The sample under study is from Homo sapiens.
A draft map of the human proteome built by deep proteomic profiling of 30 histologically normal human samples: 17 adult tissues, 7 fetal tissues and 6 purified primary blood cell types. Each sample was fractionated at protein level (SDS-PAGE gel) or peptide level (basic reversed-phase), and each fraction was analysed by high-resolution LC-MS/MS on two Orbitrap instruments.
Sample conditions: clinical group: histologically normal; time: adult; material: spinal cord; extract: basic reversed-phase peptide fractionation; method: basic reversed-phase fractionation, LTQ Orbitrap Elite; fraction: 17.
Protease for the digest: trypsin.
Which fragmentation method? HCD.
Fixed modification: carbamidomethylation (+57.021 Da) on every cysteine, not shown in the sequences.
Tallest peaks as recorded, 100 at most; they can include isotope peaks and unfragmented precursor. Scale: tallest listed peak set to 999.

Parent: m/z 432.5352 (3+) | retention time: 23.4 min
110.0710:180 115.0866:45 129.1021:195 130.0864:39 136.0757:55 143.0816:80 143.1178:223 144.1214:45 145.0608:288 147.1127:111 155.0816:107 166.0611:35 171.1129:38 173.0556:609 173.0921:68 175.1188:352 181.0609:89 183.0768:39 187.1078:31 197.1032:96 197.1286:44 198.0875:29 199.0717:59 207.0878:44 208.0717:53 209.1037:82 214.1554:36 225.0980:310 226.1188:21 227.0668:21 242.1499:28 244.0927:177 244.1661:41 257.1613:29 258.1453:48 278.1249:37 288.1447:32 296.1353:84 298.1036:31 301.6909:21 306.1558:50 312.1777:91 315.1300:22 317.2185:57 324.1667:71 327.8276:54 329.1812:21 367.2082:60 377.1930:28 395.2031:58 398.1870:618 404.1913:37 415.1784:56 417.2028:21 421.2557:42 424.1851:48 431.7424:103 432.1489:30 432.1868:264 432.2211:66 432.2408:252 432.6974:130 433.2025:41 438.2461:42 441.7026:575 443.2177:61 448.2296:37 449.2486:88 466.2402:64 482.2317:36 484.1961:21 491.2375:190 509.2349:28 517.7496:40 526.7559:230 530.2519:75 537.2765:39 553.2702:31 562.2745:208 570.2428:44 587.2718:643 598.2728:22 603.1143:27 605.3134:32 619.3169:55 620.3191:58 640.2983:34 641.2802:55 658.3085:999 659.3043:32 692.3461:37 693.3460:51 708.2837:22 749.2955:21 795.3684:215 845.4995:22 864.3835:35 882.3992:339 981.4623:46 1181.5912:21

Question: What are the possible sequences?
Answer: [+43.0058]-EAAVSHAGSMHR
Confidence in the match: very high, 99%

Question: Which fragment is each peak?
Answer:
658.3085: y6
587.2718: y5
398.1870: y7(2+)
173.0556: b1
441.7026: y8(2+)
175.1188: y1
882.3992: y8
225.0980: int. SH
145.0608: a1
526.7559: y10(2+)
143.1178: int. AV-28
795.3684: y7
562.2745: y11(2+)
491.2375: y9(2+)
110.0710: immonium H
244.0927: b2
197.1032: int. SH-28
312.1777: y2
296.1353: int. SHA
209.1037: int. HA
143.0816: int. AA
530.2519: y4
324.1667: int. VSH
443.2177: y3
395.2031: int. AVSH
641.2802: y6-17
327.8276: y9(3+)
306.1558: int. VSH-18
258.1453: int. AVS
981.4623: y9
115.0866: int. AA-28
144.1214: int. AV-28 13C
207.0878: int. SH-18
570.2428: y5-17
517.7496: y10-18(2+)
171.1129: int. AV
278.1249: int. SHA-18
482.2317: y9-18(2+)
864.3835: y8-18
640.2983: y6-18
187.1078: int. VS
553.2702: y11-18(2+)
242.1499: int. AAV
315.1300: b3
329.1812: int. AAVS